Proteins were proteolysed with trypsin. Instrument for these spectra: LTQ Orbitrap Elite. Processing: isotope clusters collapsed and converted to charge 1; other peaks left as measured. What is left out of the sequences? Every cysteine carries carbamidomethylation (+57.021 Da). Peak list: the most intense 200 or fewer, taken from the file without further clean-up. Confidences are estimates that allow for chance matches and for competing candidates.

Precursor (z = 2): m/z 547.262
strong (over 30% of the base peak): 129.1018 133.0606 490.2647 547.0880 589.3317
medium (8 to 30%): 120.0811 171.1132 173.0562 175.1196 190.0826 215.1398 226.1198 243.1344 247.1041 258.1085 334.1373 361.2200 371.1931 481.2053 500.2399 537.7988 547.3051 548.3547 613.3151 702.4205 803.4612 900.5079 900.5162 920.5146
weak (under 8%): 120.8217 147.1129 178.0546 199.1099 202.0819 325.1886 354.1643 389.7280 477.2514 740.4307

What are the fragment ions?
133.0606	y1+
190.0826	y2+
247.1041	y3+
120.0811	imm F
334.1373	y4+
371.1931	b3+
258.1085	EQ internal
500.2399	b4+
173.0562	y2-NH3+
481.2053	y5+
243.1344	b2+
215.1398	a2+
613.3151	b5+
354.1643	b3-NH3+
202.0819	SGG internal

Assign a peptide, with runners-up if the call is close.
LEQELFSGGN
Conf.: 0.99
Alternatives: n/a

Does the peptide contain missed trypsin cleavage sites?
None present.